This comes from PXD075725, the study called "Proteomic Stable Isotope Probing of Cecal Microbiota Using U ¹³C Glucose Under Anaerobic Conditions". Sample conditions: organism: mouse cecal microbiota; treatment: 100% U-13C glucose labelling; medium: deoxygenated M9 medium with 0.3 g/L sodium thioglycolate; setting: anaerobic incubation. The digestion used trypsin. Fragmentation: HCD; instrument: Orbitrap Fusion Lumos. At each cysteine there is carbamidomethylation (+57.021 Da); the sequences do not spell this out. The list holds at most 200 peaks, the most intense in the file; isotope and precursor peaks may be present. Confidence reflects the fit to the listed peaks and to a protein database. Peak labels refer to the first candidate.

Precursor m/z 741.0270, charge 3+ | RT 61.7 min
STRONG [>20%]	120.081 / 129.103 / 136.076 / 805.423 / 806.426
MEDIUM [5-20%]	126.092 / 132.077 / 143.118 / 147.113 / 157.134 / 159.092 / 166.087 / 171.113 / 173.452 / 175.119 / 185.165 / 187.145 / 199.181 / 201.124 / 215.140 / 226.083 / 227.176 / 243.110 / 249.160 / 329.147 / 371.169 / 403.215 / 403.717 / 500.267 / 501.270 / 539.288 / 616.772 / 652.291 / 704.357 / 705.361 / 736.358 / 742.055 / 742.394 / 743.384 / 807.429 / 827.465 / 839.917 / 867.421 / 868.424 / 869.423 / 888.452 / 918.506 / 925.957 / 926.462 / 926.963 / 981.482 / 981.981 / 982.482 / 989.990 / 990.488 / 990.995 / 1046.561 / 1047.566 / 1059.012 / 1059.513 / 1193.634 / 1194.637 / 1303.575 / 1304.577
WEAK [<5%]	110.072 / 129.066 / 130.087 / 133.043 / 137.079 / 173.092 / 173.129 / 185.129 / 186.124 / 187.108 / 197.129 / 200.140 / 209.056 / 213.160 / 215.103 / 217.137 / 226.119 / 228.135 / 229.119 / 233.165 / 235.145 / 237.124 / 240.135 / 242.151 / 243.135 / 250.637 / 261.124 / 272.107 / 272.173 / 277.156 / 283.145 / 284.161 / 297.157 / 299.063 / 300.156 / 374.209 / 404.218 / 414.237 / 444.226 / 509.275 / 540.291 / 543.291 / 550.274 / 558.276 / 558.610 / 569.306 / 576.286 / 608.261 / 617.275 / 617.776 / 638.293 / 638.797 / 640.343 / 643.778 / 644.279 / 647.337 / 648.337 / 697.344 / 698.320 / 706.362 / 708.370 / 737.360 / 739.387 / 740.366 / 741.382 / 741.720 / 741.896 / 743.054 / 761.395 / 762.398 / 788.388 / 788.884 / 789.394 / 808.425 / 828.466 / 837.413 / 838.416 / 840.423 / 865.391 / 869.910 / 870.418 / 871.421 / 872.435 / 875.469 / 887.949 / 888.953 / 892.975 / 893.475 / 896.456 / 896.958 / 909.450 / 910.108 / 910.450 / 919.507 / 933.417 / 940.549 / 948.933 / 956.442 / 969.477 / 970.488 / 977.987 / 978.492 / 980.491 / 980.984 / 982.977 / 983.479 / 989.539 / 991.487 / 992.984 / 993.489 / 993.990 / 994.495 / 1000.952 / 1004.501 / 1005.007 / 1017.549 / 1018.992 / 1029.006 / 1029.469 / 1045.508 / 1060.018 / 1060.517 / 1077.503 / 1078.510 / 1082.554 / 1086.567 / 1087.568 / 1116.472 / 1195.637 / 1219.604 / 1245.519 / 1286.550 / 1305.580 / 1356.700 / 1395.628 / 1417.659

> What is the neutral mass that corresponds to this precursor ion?
Take the m/z, subtract 1.00728, multiply what remains by 3, and you get 2220.059 Da.

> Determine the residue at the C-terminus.
Phenylalanine, symbol F.

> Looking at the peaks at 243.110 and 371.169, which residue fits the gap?
The gap equals 128.059 and corresponds to glutamine (Q), which has a residue mass of 128.059.

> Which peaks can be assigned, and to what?
166.09 is y1; 237.12 is y2; 708.37 is y6; 805.42 is y7; 403.22 is y7++; 918.51 is y8; 989.54 is y9; 1046.56 is y10; 1193.63 is y11; 1356.70 is y12; 869.42 is y15++; 925.96 is y16++; 989.99 is y17++; 243.11 is b2; 371.17 is b3; 616.77 is b10++; 1303.58 is b11; 652.29 is b11++; 992.98 is b17++; 980.98 is y17-H2O++; 981.48 is y17-NH3++; 1045.51 is y18-NH3++; 226.08 is b2-NH3; 608.26 is b10-NH3++; 1286.55 is b11-NH3; 643.78 is b11-NH3++; 129.07 is internal GA; 157.13 is internal AI-CO; 185.13 is internal AI; 201.12 is internal VE-CO; 215.14 is internal LE-CO; 229.12 is internal VE; 242.15 is internal QL; 243.14 is internal LE; 300.16 is internal VEA; 569.31 is internal PSRVE; 640.34 is internal PSRVEA; 110.07 is Imm-H; 120.08 is Imm-F; 136.08 is Imm-Y; 137.08 is Imm-Y iso1; 403.72 is y7++ iso1; 404.22 is y7++ iso2; 617.28 is b10++ iso1; 617.78 is b10++ iso2; 644.28 is b11-NH3++ iso1; 806.43 is y7 iso1; 807.43 is y7 iso2; 808.43 is y7 iso3; 919.51 is y8 iso1; 926.46 is y16++ iso1; 926.96 is y16++ iso2; 981.98 is y17-NH3++ iso1; 982.48 is y17-NH3++ iso2; 982.98 is y17-NH3++ iso3; 990.49 is y17++ iso1; 991.00 is y17++ iso2; 991.49 is y17++ iso3; 993.49 is b17++ iso1; 993.99 is b17++ iso2; 994.50 is b17++ iso3; 1047.57 is y10 iso1; 1194.64 is y11 iso1; 1195.64 is y11 iso2; 1304.58 is b11 iso1; 1305.58 is b11 iso2

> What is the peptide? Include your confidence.
NQQLEDHYFGAIPSRVEAF
Assignment confidence: near certain, 99%

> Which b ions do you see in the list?
b2, b3, b10, b11 and b17.

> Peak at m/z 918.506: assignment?
m/z 918.506 = y8; the last 8 residues (IPSRVEAF), charge 1+.

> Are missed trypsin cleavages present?
Missed cleavage count: 1; located after R15.

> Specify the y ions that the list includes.
y1, y2, y6, y7, y8, y9, y10, y11, y12, y15, y16 and y17.